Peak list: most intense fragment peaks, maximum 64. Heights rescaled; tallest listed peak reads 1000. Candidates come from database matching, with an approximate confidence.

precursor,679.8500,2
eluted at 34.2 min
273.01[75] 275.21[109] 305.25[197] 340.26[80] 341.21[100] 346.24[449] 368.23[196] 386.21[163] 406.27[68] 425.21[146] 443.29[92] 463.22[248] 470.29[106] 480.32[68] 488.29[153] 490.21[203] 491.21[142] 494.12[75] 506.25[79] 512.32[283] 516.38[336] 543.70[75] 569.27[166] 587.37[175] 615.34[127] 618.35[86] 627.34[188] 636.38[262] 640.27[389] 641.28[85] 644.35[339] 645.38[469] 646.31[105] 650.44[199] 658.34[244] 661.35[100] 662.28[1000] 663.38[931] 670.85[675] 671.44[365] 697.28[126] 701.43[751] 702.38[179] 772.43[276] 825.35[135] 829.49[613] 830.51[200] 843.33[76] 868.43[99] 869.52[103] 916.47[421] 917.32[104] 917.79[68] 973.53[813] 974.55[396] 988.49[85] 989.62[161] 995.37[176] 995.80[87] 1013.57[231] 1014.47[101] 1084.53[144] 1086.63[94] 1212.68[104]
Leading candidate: AGGSLGSGAGGAGIAQK [99%]
Bonds covered: 9 of 16
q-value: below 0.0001
Source protein: Uncharacterized protein (AB1Y20_016148, A0AB34K2S2)
Location: 74-90
Observed mass: 1357.685 Da
Stretches of unproven order: A1-S4, G8-A9, G11-A12, G13-I14, Q16-K17
Assigned peaks: y2 at 275.21, y3 at 346.24, y5 at 516.38, y7 at 644.35, y8 at 701.43, y10 at 829.49, y11 at 916.47, y12 at 973.53, y13 at 1086.63, y13^2+ at 543.70, b4 at 273.01, b5 at 386.21, b6 at 443.29, b9 at 658.34, b12 at 843.33, b14 at 1013.57, b15 at 1084.53, y7-NH3 at 627.34, b5-H2O at 368.23, b6-H2O at 425.21, b7-H2O at 512.32, b8-H2O at 569.27, b9-H2O at 640.27, b10-H2O at 697.28, b12-H2O at 825.35, y9 or b11 at 772.43, b16 or y15-H2O at 1212.68, precursor-H2O^2+ at 670.85, b9-H2O iso1 at 641.28, y8 iso1 at 702.38, y10 iso1 at 830.51, y11 iso1 at 917.32, y12 iso1 at 974.55, b14 iso1 at 1014.47

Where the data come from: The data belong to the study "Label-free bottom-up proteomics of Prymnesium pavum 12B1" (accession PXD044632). Sample organism: Prymnesium parvum. Lyophilized cells lysed in urea/SDS buffer, sonicated, reduced (DTT), alkylated (IAA), trypsin digested; nanoLC C18 (150 mm) 183-min gradient, Orbitrap Fusion positive mode, data-dependent HCD with ion-trap MS2. Sample details: strain: 12B1; material: lyophilized cell pellet; extract: tryptic peptides (urea/SDS lysate). Digestion of the proteins employed trypsin. Setup: Orbitrap Fusion, CID. Low-resolution MS/MS; allow 0.5 m/z on fragment masses.